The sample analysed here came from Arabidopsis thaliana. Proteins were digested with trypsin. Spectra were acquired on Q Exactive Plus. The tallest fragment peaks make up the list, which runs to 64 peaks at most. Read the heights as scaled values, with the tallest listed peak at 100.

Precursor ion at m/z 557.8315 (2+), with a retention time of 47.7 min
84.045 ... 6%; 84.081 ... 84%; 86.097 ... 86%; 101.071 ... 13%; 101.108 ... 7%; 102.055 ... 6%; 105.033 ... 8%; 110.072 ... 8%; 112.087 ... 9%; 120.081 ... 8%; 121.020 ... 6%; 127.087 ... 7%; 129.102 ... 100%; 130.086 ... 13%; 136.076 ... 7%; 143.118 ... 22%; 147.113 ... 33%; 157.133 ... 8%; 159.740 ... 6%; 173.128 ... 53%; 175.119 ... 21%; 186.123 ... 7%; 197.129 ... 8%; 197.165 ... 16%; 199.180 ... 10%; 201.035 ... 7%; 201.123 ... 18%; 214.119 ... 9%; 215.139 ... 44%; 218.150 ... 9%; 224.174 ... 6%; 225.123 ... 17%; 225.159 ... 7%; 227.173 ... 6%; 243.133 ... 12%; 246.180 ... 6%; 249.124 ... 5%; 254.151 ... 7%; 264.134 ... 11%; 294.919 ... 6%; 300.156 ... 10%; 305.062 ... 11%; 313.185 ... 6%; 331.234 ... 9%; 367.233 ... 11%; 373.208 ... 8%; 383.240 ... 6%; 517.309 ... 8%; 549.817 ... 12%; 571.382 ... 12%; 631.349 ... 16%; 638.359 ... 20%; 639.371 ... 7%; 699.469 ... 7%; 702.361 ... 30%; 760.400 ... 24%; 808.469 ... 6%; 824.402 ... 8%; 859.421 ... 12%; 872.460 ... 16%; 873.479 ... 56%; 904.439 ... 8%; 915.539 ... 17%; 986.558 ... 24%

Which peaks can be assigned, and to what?
175.12 (y1 +R) | 517.31 (y5) | 631.35 (y6 +N) | 760.40 (y7 +E) | 873.48 (y8 +L) | 986.56 (y9 +L) | 224.17 (b2-H2O) | 225.16 (b2-NH3) | 101.11 (a1) | 84.05 (imm(E-H2O)) | 84.08 (imm(K-NH3)) | 86.10 (imm(L/I)) | 102.06 (imm(E)) | 112.09 (imm(R-NH3))

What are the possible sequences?
KLLENTVAAR
Estimated confidence: 0.99

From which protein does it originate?
PX domain-containing protein EREL1 (EREL1, F4JTJ2), residues 575 to 584 (other genes whose proteins hold it: 2).